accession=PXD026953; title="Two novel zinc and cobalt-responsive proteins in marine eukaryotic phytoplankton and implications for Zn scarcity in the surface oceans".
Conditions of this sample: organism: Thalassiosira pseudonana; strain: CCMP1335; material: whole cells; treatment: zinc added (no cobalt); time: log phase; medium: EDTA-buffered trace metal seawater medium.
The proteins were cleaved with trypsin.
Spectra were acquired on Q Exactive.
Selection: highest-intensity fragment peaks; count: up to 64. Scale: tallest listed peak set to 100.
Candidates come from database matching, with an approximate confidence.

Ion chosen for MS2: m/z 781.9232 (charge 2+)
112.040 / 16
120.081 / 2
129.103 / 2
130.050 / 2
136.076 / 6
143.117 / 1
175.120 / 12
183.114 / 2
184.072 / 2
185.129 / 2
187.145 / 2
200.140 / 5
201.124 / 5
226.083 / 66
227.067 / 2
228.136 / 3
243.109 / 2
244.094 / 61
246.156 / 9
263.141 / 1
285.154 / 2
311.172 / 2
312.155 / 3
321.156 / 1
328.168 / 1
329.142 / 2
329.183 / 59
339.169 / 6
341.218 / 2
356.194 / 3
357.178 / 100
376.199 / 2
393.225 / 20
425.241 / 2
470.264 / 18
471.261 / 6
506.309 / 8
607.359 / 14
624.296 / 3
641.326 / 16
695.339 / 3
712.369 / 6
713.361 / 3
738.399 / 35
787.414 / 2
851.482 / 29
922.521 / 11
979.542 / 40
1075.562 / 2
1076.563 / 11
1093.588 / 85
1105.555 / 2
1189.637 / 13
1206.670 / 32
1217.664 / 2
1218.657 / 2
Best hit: (ac)-SNLLNGAIMTIFAR
How sure: very strong, 99%
Formula: C69H115N19O20S
Error: +2.0 ppm
Explained intensity: 91%
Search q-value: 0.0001
Protein match: Ftr1_plasma membrane iron permease (THAPSDRAFT_268009, B8BQL6)
Residues: 2-15
Observed mass: 1561.832 Da
Explained peaks:
112.040 / 16 ?
120.081 / 2 imm(F)
129.103 / 2 ?
130.050 / 2 b1
136.076 / 6 ?
143.117 / 1 ?
175.120 / 12 y1
183.114 / 2 ?
184.072 / 2 ?
185.129 / 2 AI internal
187.145 / 2 ?
200.140 / 5 NL-CO internal
201.124 / 5 ?
226.083 / 66 b2-H2O
227.067 / 2 b2-NH3
228.136 / 3 NL internal
243.109 / 2 NGA internal
244.094 / 61 b2
246.156 / 9 y2
263.141 / 1 ?
285.154 / 2 LNG internal
311.172 / 2 ?
312.155 / 3 ?
321.156 / 1 ?
328.168 / 1 ?
329.142 / 2 ?
329.183 / 59 a3
339.169 / 6 b3-H2O
341.218 / 2 NLL internal
356.194 / 3 LNGA internal
357.178 / 100 b3
376.199 / 2 y3-NH3
393.225 / 20 y3
425.241 / 2 ?
470.264 / 18 b4
471.261 / 6 ?
506.309 / 8 y4
607.359 / 14 y5
624.296 / 3 b6-NH3
641.326 / 16 b6
695.339 / 3 b7-NH3
712.369 / 6 b7
713.361 / 3 ?
738.399 / 35 y6
787.414 / 2 ?
851.482 / 29 y7
922.521 / 11 y8
979.542 / 40 y9
1075.562 / 2 ?
1076.563 / 11 y10-NH3
1093.588 / 85 y10
1105.555 / 2 ?
1189.637 / 13 y11-NH3
1206.670 / 32 y11
1217.664 / 2 ?
1218.657 / 2 ?